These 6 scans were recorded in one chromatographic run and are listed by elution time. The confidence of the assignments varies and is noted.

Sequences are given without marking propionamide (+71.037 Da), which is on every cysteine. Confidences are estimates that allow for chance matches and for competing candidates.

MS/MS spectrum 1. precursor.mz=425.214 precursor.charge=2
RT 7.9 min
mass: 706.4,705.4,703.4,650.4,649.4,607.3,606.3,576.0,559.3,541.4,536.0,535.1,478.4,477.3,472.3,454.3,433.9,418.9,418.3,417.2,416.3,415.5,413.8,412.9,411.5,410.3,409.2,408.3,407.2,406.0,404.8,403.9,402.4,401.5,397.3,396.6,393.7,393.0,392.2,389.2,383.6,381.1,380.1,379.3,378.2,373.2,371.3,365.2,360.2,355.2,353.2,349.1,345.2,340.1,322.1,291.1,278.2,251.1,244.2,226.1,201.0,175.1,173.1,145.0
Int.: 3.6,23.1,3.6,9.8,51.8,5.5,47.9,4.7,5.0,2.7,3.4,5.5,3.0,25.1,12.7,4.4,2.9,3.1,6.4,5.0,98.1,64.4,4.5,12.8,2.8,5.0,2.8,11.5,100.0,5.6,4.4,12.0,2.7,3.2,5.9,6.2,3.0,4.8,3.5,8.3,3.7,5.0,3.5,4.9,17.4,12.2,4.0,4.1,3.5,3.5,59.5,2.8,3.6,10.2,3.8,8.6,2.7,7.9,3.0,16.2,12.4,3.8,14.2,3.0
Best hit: no peptide assigned
Observed mass: 848.413 Da

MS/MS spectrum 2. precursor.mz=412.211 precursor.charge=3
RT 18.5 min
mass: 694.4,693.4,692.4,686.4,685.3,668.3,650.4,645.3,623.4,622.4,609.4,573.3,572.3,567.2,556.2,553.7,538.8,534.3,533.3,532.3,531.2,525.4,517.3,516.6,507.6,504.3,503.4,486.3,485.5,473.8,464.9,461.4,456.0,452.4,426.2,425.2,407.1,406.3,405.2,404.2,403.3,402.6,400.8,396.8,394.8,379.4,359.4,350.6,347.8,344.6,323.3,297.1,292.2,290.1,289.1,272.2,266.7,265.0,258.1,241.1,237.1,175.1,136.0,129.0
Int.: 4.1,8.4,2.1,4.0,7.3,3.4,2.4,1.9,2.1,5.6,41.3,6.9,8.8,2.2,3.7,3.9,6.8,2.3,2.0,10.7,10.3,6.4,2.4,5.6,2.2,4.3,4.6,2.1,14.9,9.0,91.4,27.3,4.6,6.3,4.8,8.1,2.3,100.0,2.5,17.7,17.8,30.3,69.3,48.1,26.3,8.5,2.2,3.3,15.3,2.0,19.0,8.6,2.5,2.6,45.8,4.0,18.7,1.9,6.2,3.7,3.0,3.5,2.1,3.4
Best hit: no peptide assigned
Observed mass: 1233.611 Da

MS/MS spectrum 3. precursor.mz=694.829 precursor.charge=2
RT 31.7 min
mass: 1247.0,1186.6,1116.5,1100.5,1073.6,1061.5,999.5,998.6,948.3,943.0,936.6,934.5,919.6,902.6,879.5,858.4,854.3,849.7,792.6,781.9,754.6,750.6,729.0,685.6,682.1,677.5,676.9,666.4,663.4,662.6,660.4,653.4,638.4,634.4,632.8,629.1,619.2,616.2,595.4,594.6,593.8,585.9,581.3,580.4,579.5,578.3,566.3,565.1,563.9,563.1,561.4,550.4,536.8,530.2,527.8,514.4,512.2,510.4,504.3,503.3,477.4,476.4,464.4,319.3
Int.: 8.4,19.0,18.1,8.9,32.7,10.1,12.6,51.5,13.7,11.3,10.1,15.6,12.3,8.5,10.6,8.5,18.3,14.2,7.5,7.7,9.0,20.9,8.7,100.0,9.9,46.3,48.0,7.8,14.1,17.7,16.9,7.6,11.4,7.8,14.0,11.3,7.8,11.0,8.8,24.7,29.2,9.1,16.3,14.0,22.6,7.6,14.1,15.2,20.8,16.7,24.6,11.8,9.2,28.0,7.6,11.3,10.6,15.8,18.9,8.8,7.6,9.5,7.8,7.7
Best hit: unassigned
Observed mass: 1387.643 Da

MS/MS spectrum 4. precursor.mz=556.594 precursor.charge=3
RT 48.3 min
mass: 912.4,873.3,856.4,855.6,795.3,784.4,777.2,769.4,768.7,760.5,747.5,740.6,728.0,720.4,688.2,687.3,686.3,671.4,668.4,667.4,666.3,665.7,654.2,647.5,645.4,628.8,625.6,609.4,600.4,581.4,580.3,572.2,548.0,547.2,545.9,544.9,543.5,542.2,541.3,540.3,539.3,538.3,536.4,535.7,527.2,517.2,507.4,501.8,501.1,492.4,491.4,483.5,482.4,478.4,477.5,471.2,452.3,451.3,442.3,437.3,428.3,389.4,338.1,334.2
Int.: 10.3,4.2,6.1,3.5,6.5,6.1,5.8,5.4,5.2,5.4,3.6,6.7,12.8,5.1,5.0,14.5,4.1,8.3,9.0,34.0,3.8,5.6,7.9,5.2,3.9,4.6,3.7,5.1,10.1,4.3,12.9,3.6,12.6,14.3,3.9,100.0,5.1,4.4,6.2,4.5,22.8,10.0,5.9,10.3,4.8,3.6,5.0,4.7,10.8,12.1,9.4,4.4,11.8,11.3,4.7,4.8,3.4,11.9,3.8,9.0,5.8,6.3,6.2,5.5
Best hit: none found
Observed mass: 1666.760 Da

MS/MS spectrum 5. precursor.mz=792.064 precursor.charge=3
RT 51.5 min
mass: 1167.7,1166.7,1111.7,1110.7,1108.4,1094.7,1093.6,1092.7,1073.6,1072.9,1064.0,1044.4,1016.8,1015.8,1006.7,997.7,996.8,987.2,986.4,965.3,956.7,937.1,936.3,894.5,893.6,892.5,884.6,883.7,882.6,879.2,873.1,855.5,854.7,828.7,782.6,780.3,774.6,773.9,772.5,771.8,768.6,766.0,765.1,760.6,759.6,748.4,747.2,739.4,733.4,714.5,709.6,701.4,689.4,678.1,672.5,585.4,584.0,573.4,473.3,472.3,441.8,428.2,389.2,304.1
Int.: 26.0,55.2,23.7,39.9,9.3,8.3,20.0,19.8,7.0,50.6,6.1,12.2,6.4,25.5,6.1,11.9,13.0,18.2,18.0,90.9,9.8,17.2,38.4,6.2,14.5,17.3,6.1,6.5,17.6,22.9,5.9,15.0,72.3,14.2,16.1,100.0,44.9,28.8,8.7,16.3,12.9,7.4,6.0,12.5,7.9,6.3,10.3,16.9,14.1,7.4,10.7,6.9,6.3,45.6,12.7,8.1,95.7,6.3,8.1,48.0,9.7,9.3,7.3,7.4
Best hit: ETNTGDTLCDEKNPIVLEAIK (confidence 99%)
Matched intensity: 29%
Bonds covered: 11 of 20
Observed mass: 2373.170 Da
Marked peaks: y17++ at 965.3; y19++ at 1072.9; y16++ at 936.3; y18++ at 1015.8; y15++ at 879.2; y8 at 882.6; b16-H2O++ at 892.5; y13++ at 771.8; y14++ at 828.7; y9 at 996.8; y7-NH3 at 768.6; y6 at 672.5; b13++ at 747.2; y8++ at 441.8; b4-H2O at 428.2; b7-H2O at 701.4; y8 isotope at 883.7; y5 at 573.4

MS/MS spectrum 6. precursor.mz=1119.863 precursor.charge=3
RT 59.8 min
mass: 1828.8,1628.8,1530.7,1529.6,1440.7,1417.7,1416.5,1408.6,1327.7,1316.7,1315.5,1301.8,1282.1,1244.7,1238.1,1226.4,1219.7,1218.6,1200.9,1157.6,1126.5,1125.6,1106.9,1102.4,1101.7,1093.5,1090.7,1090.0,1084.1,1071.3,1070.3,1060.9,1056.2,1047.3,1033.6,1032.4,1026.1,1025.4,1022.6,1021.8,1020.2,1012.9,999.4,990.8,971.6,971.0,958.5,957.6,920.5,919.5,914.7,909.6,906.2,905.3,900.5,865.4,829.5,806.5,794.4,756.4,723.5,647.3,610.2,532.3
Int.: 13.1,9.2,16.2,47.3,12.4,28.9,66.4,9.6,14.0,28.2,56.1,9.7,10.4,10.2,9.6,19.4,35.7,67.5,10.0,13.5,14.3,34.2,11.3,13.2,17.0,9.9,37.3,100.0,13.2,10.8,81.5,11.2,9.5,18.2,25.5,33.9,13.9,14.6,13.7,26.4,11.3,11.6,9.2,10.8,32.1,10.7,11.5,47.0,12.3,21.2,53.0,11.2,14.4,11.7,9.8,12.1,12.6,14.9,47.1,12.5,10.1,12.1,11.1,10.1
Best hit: unassigned
Observed mass: 3356.567 Da

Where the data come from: Sample conditions: run type: fraction series; organism: Methanosaeta and Candidatus Velamenicoccus archaeovorus (enrichment culture); material: cells; medium: methanogenic medium with limonene as carbon source; extract: 10 000 S pellet (10kS cells); fraction: gel slice 04. Digestion protease: trypsin. Which instrument and fragmentation? LTQ Orbitrap Velos and CID. Expect fragment mass errors of up to 0.5 m/z.